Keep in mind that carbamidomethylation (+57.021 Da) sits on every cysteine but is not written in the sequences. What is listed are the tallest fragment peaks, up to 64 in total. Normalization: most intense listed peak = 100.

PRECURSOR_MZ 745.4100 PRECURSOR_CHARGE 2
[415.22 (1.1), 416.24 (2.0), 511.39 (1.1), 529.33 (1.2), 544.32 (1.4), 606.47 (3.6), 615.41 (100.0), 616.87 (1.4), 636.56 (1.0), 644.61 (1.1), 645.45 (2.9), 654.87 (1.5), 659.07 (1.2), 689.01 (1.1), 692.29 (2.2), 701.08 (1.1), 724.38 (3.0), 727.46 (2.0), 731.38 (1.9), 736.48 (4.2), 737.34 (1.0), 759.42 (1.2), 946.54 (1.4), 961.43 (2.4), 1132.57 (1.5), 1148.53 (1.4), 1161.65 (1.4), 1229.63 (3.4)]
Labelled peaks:
544.32 y5
645.45 y12(2+)
731.38 b7
736.48 parent-H2O(2+)
946.54 b9
961.43 y9
First choice: SLKTVSDSKPDLSL - 90%
Mods: none
Calculated monoisotopic mass: 1488.8035 Da
Error: +1.3 ppm
Bonds covered: 4 of 13
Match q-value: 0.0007
Source protein: Glutaminyl-peptide cyclotransferase (QPCT, Q16769)
Position in protein: 180-193
Precursor neutral mass: 1488.805 Da

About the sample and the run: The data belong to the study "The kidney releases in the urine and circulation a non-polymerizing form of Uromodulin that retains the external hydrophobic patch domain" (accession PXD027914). Taxon: Homo sapiens. Conditions of this sample: method: Orbitrap Fusion Lumos, chymotrypsin digest, CID. Protease used: chymotrypsin. MS/MS fragmentation: CID. Low-resolution MS/MS; allow 0.5 m/z on fragment masses.